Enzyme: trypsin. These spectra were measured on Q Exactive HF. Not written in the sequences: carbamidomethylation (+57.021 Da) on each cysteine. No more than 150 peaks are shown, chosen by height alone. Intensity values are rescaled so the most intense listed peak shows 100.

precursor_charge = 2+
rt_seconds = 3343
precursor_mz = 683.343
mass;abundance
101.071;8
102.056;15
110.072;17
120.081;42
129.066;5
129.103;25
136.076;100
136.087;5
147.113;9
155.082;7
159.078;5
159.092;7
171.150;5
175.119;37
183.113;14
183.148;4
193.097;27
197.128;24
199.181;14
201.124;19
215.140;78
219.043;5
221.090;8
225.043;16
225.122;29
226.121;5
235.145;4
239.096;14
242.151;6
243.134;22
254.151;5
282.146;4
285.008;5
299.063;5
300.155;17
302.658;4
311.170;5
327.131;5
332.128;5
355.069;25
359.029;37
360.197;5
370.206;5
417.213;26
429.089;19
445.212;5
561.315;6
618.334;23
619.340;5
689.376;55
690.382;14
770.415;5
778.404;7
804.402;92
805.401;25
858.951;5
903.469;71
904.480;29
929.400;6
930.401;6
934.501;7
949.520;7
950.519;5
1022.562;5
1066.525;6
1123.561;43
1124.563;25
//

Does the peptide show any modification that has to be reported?
No.

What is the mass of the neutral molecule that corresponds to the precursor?
First m/z − 1.00728, then × 2: 1364.671 Da.

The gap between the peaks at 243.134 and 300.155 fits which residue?
Here the gap is 57.021, a match for glycine (G) with its residue mass of 57.021.

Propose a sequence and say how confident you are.
ELGYVDAGSLWR
Posterior probability: 0.99

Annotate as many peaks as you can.
136.076  imm(Y)
804.402  y7
215.140  a2
903.469  y8
689.376  y6
1123.561  y10
175.119  y1
225.122  b2-18
904.480  y8+i
193.097  GY-28 internal
1124.563  y10+i
805.401  y7+i
618.334  y5
243.134  b2
201.124  SL internal
300.155  b3
102.056  a1
183.113  SL-18 internal
690.382  y6+i
101.071  AG-28 internal
221.090  GY internal
159.092  imm(W)
561.315  y4
1066.525  y9
619.340  y5+i
129.066  AG internal
445.212  b4-18
282.146  b3-18